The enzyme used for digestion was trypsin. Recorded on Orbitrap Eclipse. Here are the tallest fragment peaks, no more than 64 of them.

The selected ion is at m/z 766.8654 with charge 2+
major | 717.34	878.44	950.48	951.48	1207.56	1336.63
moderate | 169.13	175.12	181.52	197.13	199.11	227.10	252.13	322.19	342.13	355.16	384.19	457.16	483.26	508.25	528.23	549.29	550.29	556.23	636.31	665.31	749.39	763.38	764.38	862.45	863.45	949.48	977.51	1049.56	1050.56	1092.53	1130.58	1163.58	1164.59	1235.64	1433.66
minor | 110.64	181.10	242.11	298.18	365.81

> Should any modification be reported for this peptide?
No modification to report.

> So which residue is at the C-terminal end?
It is arginine (R).

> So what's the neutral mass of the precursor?
1531.716 Da, from (m/z − 1.00728) × 2.

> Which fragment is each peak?
169.13 a2, 175.12 y1, 197.13 b2, 342.13 internal-PED, 457.16 internal-PEDD, 508.25 y4, 528.23 a5, 556.23 b5, 636.31 y5, 717.34 y12 2+, 749.39 y6, 878.44 y7, 977.51 y8, 1092.53 y9, 1207.56 y10, 1433.66 y12

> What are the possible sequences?
VPEDDVELQAFDR
Match probability: 99%

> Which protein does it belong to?
Transmembrane protein (TGME49_253370, S8GTD8), residues 1153 to 1165.